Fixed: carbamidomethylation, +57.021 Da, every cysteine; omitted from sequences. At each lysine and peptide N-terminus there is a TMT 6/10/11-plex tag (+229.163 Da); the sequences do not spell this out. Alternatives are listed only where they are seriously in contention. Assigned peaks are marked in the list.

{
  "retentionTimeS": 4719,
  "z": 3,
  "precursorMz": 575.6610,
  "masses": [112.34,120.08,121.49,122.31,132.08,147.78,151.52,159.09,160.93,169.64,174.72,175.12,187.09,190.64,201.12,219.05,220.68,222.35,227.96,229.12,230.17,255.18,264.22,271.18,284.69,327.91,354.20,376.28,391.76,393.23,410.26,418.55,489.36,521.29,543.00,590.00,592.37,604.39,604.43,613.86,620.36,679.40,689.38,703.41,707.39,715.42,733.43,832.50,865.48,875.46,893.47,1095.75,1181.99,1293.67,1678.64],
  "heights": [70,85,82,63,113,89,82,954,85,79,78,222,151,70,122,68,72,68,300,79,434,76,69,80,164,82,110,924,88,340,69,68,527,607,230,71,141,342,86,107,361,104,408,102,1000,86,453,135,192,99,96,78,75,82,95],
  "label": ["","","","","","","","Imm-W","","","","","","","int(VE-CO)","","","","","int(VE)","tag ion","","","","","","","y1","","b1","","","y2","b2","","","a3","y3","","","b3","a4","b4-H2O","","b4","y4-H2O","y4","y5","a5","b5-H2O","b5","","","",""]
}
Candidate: YQVSWVEDIK [near certain]
Elemental formula: C75[13C]8H127N15[15N]2O22 | Share of listed intensity explained: 68% | Cleavages seen: 9 of 9 | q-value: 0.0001 | Protein: Translocon-associated protein subunit delta (Tapdelta, Q7KLX3) | Organism: Drosophila melanogaster

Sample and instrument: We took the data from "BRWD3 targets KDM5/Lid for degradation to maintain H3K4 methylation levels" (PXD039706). The origin of the sample is Drosophila melanogaster. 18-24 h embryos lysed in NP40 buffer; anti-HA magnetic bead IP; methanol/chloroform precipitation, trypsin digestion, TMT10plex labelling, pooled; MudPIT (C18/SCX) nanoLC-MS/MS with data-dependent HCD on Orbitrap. Sample conditions: material: embryos; time: 18-24 h after egg laying; extract: anti-HA immunoprecipitation; mixed conditions: BRWD3-HA IP and Oregon-R control IP, 3 replicates each. The proteins were cleaved with trypsin. The instrument in this experiment was Orbitrap Fusion; ions were fragmented by HCD.